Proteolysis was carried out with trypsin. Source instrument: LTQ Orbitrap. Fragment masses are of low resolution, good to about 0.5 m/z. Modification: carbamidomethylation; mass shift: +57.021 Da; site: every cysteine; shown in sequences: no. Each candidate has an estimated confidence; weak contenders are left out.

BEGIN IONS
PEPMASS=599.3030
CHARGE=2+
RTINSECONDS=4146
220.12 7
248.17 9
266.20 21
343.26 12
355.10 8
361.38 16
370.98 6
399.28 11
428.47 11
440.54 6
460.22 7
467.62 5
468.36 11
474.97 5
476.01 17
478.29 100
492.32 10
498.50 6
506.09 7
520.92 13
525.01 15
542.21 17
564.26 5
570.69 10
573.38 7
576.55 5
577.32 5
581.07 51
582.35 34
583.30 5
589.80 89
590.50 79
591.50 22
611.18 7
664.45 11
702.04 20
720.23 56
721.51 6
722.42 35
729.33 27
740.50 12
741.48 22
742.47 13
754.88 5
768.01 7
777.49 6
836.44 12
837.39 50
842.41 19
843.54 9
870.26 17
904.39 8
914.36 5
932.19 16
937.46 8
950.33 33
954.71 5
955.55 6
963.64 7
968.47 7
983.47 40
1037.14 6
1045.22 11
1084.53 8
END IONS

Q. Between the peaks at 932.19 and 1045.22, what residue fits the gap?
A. Delta = 113.03; match: leucine or isoleucine (L/I) (residue mass 113.08).

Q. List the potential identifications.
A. CSLDMIPDLK[Label:13C(6)] (very high, 99%)

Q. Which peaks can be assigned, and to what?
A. a2 at 220.12; b2 or y2-H2O at 248.17; y2 at 266.20; b3-H2O at 343.26; y4-H2O at 460.22; b4 or y8^2 at 476.01; y4 at 478.29; y5-H2O at 573.38; precursor-H2O^2 at 589.80; b6 at 720.23; y6 at 722.42; y7 at 837.39; a8 at 904.39; b8-H2O at 914.36; b8 at 932.19; y8 at 950.33; b9 at 1045.22

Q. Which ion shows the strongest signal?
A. The peak at m/z 478.29 is the ion y4, which here means the last 4 residues (PDLK), charge 1+.

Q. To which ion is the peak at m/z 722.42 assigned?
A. The ion at m/z 722.42 is y6, corresponding to the last 6 residues (MIPDLK), charge 1+.

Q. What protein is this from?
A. Myoferlin (Myof, Q69ZN7), residues 1906 to 1915.

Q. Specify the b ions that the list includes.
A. b6, b8 and b9.